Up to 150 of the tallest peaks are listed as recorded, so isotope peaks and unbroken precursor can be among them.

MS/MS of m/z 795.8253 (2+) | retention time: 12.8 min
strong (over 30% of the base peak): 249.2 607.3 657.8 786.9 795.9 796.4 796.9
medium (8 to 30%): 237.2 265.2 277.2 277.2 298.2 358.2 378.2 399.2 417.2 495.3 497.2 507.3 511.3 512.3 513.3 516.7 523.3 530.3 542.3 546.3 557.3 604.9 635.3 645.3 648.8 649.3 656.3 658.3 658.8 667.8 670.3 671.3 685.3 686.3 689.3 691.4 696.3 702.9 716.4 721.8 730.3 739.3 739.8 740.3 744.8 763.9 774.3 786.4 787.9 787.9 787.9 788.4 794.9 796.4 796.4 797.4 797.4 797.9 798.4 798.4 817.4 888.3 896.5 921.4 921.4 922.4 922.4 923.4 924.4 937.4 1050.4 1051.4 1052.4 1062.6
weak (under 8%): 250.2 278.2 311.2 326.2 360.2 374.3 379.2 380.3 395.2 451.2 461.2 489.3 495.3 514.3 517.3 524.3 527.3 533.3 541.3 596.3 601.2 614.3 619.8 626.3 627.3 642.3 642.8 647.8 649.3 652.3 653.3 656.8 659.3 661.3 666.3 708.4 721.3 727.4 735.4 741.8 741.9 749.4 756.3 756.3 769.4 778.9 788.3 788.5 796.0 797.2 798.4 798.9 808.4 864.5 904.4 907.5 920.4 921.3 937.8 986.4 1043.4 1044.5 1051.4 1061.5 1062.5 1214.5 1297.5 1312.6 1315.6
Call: IYTYEM(ox)EDLHTC(cam)
Chance of being right: 99%
Chemical formula: C68H99N15O25S2
Calculated monoisotopic mass: 1589.6378 Da
Precursor error: -1.1 ppm
Share of listed intensity explained: 26%
Cleavages seen: 9 of 11
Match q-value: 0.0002
Precursor neutral mass: 1589.636 Da
Stretches of unproven order: H10-C12
Interpreted peaks: 249.2 -> a2+, 277.2 -> b2+, 360.2 -> b3-H2O+, 378.2 -> b3+, 379.2 -> b3+ 13C, 399.2 -> y3-H2O+, 417.2 -> y3+, 523.3 -> b4-H2O+, 530.3 -> y4+, 541.3 -> b4+, 607.3 -> y9++, 645.3 -> y5+, 652.3 -> b5-H2O+, 657.8 -> y10++, 670.3 -> b5+, 671.3 -> b5+ 13C, 739.3 -> y11++, 756.3 -> y6-H2O+, 774.3 -> y6+, 786.9 -> precursor-H2O++, 817.4 -> b6+, 921.4 -> y7+, 1043.4 -> b8-H2O+, 1044.5 -> b8-H2O+ 13C, 1050.4 -> y8+, 1051.4 -> y8+ 13C, 1061.5 -> b8+, 1062.5 -> b8+ 13C

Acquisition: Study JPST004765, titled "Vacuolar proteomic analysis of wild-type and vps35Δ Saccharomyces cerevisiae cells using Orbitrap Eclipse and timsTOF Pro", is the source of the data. The sample was obtained from Saccharomyces cerevisiae. Conditions of this sample: strain: BY4741; material: isolated vacuoles; genotype: wild type; time: stationary phase. The proteins were cleaved with trypsin. Fragments were measured at unit resolution, so match them within 0.5 m/z.